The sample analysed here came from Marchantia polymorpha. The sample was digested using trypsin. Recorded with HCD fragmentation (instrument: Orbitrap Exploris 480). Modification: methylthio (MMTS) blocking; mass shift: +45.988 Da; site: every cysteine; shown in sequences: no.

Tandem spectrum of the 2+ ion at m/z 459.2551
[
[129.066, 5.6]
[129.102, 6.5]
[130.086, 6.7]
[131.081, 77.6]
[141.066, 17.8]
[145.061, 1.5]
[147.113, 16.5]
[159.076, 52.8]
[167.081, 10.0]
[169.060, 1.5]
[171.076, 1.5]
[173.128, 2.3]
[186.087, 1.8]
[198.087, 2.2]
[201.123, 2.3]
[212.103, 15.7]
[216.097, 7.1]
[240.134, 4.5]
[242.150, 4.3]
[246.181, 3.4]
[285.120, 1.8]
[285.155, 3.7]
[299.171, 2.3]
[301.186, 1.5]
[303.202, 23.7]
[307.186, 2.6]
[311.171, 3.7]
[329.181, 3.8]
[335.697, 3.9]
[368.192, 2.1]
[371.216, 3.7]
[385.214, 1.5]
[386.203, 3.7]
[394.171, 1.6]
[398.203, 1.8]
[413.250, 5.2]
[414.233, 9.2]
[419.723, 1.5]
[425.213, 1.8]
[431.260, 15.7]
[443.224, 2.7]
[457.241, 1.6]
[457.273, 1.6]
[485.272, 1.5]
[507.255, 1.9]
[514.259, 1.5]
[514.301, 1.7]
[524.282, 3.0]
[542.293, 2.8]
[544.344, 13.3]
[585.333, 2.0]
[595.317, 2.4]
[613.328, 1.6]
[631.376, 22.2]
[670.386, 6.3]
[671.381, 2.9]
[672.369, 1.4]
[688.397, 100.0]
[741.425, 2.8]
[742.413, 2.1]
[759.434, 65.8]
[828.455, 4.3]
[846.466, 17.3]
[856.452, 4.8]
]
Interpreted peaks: 688.40 = y7; 131.08 = a2; 759.43 = y8; 159.08 = b2; 303.20 = y3; 631.38 = y6; 141.07 = b2-H2O; 846.47 = y9; 147.11 = y1; 431.26 = y4; 212.10 = b3-H2O; 544.34 = y5; 414.23 = y4-NH3; 216.10 = SAG internal; 130.09 = y1-NH3; 129.10 = y1-H2O; 670.39 = y7-H2O; 129.07 = AG internal; 413.25 = y4-H2O; 242.15 = LQ internal; 828.46 = y9-H2O; 335.70 = y7-H2O²⁺; 329.18 = SLQ internal; 285.16 = QGV internal; 386.20 = GSLQ internal; 311.17 = SLQ-H2O internal; 371.22 = y8-H2O²⁺; 246.18 = y2; 741.43 = y8-H2O; 307.19 = y6-H2O²⁺; 299.17 = LQG internal; 201.12 = SL internal; 173.13 = SL-CO internal; 198.09 = SAG-H2O internal; 742.41 = y8-NH3; 186.09 = QG internal; 145.06 = GS internal
ID: ASAGSLQGVK
Match confidence: high, 99%
Modifications: none
Chemical formula: C38H68N12O14
Theoretical neutral mass: 916.4978 Da
Explained intensity: 89%
Bond coverage: 9 of 9
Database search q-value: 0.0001
Residues whose order the peaks leave open: none